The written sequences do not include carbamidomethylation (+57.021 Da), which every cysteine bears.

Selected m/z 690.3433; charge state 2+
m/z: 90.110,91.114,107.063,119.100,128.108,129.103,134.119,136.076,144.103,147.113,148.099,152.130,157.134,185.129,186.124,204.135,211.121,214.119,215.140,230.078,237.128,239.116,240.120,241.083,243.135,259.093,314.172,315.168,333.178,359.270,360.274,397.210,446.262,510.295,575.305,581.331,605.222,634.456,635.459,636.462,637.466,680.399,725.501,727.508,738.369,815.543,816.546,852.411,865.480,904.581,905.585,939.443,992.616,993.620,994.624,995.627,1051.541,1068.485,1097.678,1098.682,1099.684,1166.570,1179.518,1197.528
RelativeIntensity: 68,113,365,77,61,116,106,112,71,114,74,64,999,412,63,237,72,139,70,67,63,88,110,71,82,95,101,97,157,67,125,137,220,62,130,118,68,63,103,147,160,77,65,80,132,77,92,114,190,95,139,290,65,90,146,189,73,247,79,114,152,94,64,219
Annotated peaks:
147.113	y1+ +K
397.210	y3+ +SY
510.295	y4+ +L
581.331	y5+ +A
680.399	y6+ +V
865.480	y8+ +GQ
1051.541	y10+ +GE
1166.570	y11+ +D
214.119	b2+ +VN
129.103	y1-H2O+
186.124	a2+
136.076	Imm-Y
Peptide matches:
1. VNDGEGQVALSYK	high
Elemental formula: C59H94N16O22; Calculated monoisotopic mass: 1378.6729 Da; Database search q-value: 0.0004; Neutral mass: 1378.672 Da
Probably co-isolated: ALEESNYELEGK (2+), giving b2+ 185.129, y2+ 204.135, b3+ 314.172, y3+ 333.178, y4+ 446.262, y5+ 575.305, y6+ 738.369, y7+ 852.411, y8+ 939.443, y9+ 1068.485, y10+ 1197.528

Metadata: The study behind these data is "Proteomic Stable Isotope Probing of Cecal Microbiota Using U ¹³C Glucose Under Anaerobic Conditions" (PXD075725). Sample conditions: organism: mouse cecal microbiota; treatment: 100% U-13C glucose labelling; medium: deoxygenated M9 medium with 0.3 g/L sodium thioglycolate; setting: anaerobic incubation. The protease here was trypsin. MS2 spectra: HCD, acquired on Orbitrap Fusion Lumos.